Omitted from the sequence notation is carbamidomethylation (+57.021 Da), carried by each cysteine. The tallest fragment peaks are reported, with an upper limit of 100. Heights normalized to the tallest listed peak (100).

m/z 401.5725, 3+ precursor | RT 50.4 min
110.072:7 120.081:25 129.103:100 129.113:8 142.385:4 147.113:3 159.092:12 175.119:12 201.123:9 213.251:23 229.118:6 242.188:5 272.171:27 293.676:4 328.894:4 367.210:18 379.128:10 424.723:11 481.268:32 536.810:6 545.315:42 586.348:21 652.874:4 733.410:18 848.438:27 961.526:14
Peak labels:
| m/z | ion |
|---|---|
| 175.119 | y1 |
| 272.171 | y2 |
| 586.348 | y4 |
| 293.676 | y4^2 |
| 733.410 | y5 |
| 367.210 | y5^2 |
| 848.438 | y6 |
| 424.723 | y6^2 |
| 961.526 | y7 |
| 481.268 | y7^2 |
| 545.315 | y8^2 |
| 242.188 | b2 |
| 536.810 | y8-NH3^2 |
| 201.123 | internal-LD-CO |
| 229.118 | internal-LD |
| 120.081 | F immonium |
| 129.113 | R immonium |
| 159.092 | W immonium |
Interpretation: IKLDFWKPR
Match probability: 99%
Alternatives: nothing close
Modifications: none; Molecular formula: C59H91N15O12; Calculated mass: 1201.6972 Da; Bond coverage: 7 of 8; From protein: Carboxypeptidase B (cpb1, F1QJN9); Position in protein: 46-54; Taxon: Danio rerio; Neutral mass: 1201.696 Da

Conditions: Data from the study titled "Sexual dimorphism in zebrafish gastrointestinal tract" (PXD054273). Derived from Danio rerio. Sample conditions: material: gastrointestinal tract. Digested with trypsin. Mass spectrometer Q Exactive HF, fragmentation HCD.